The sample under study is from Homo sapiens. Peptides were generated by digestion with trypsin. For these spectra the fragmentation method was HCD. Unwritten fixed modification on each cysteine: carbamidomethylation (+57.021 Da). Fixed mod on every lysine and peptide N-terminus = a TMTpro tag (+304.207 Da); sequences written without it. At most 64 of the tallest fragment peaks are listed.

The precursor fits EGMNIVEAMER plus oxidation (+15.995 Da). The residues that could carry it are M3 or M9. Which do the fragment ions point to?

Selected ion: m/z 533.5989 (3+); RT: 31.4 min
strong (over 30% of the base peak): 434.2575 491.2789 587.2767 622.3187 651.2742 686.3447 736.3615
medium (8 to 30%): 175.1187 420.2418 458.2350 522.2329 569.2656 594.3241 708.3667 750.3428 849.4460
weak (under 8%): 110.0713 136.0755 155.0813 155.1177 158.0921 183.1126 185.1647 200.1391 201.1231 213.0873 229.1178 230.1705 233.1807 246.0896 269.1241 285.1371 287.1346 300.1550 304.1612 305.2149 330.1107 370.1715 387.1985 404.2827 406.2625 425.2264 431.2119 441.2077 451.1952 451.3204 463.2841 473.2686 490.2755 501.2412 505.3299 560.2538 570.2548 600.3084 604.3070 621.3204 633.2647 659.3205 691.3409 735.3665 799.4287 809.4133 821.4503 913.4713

A fit to b3 at 622.3187, y5 at 651.2742 and b4 at 736.3615 is obtained with M9 and not with M3. Assigned site M9: EGMNIVEAM[Oxidation]ER.

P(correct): 0.99
Peak labels:
y1-NH3: 158.09
y1: 175.12
internal VE-CO: 201.12
internal VE: 229.12
internal MN: 246.09
y2-NH3: 287.13
internal VEA: 300.16
y2: 304.16
intact tag: 305.21
y3-CH4SO: 387.20
a1: 406.26
b1: 434.26
y3: 451.20
y4-CH4SO: 458.24
a2: 463.28
b2-H2O: 473.27
b2: 491.28
y4: 522.23
y5-CH4SO: 587.28
a3: 594.32
b3-H2O: 604.31
b3: 622.32
y5-H2O: 633.26
y5: 651.27
y6-CH4SO: 686.34
a4: 708.37
b4: 736.36
y6: 750.34
y7-CH4SO: 799.43
a5: 821.45
b5: 849.45
y8-CH4SO: 913.47